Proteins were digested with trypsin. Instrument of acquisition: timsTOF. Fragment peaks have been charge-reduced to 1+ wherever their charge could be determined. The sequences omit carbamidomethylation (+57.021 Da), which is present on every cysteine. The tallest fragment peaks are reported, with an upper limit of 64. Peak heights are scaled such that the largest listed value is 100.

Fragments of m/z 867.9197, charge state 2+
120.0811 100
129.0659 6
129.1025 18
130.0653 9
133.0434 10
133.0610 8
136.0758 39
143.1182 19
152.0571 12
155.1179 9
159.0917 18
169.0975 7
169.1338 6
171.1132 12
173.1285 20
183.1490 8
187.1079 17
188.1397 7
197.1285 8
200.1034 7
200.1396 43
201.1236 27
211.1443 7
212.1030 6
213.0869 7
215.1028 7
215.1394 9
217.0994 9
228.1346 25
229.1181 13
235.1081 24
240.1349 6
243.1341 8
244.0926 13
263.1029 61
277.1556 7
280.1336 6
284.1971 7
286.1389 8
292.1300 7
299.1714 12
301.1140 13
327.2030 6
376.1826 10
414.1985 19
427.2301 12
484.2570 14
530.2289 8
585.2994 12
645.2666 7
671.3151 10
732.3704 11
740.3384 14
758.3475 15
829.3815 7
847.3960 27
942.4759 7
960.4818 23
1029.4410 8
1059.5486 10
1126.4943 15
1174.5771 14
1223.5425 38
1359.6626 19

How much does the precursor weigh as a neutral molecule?
It comes to 1733.825 Da, via (m/z − 1.00728) × 2.

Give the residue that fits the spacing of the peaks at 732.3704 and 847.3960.
The spacing comes out at 115.0256. That corresponds to aspartate (D), residue mass 115.0269.

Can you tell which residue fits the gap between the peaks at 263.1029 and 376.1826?
The gap amounts to 113.0797; the matching residue is leucine or isoleucine (L/I) at residue mass 113.0841.

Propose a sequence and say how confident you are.
FDLGQDVIDFTGHSLA - 0.99

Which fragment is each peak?
y4 at 427.2301, y5 at 484.2570, y6 at 585.2994, y7 at 732.3704, y8 at 847.3960, y9 at 960.4818, y10 at 1059.5486, y11 at 1174.5771, y13 at 1359.6626, b2 at 263.1029, b3 at 376.1826, y8-H2O at 829.3815, y9-H2O at 942.4759, a2 at 235.1081, int(DLG) at 286.1389, int(LGQ) at 299.1714, int(GQD) at 301.1140, int(DLGQ) at 414.1985, immonium F at 120.0811